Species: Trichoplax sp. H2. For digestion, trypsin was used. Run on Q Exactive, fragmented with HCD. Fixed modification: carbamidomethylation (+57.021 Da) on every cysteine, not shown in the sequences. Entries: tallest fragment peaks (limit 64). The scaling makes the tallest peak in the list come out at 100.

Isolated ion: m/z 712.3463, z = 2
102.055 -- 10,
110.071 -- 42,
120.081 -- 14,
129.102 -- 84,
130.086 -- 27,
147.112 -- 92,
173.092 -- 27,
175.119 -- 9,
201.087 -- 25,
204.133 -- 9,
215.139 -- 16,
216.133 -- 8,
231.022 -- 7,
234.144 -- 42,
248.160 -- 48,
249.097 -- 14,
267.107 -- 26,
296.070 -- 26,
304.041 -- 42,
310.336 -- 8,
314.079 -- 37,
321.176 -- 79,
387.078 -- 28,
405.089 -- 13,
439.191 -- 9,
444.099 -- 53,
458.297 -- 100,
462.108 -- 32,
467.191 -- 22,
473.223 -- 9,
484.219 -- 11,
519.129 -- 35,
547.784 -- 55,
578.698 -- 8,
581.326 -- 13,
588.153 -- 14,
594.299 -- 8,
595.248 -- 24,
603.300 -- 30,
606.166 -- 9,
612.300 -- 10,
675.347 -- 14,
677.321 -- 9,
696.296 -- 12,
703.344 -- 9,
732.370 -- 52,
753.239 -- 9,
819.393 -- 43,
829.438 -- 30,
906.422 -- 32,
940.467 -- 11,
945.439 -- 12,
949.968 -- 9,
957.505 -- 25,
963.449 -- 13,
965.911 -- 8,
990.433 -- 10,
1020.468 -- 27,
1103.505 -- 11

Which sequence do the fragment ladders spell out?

Charge 2+ and m/z 712.3463 put the neutral mass of the precursor at 1422.678 Da.

Take water plus a proton (19.018) as the start and read the y series from the C-terminus:
y1 147.112: +128.094 = K
y2 234.144: +87.032 = S
y3 321.176: +87.032 = S
y5 581.326: +260.150 = maybe F + L/I; order not shown
y7 829.438: +248.112 = maybe F + T; order not shown
y8 957.505: +128.067 = Q
The whole peptide (MH+) lies 466.18 above the last y ion, matching a gap that this step does not resolve

b ions read from the N-terminal end; the starting point is a proton (1.007):
b2 201.087: +200.080 = maybe A + E; order not shown
b4 467.191: +266.104 = maybe E + H; order not shown
b5 595.248: +128.057 = Q
b6 696.296: +101.048 = T
b8 990.433: +294.137 = a gap consistent with F + F
b9 1103.505: +113.072 = L/I
Delta (MH+ - H2O - last b): 302.17 = a gap that this step does not resolve

Joining the ladders at b 696.296 and y 581.326: 147.07 = F
Joining the ladders at b 990.433 and y 581.326: 147.07 = F

The steps fix [gap 200.080][gap 266.104]QTFFLSSK, where a mass stands for residues that they leave open. Any L could be I.

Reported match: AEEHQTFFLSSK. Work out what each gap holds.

The gap of 200.080 is AE, calculated 200.080.
The gap of 266.104 is EH, calculated 266.102.
Its calculated mass is 1422.678 Da, and the precursor gives 1422.678.

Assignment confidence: firm, 99%
Peak labels:
102.055: Imm-E
110.071: Imm-H
120.081: Imm-F
129.102: y1-H2O
130.086: y1-NH3
147.112: y1
173.092: a2
201.087: b2
216.133: y2-H2O
234.144: y2
249.097: EH-H2O internal
267.107: EH internal
321.176: y3
439.191: a4
467.191: b4
547.784: y9++
581.326: y5
595.248: b5
603.300: y10-H2O++
612.300: y10++
696.296: b6
703.344: prec-H2O++
829.438: y7
940.467: y8-NH3
957.505: y8
990.433: b8
1103.505: b9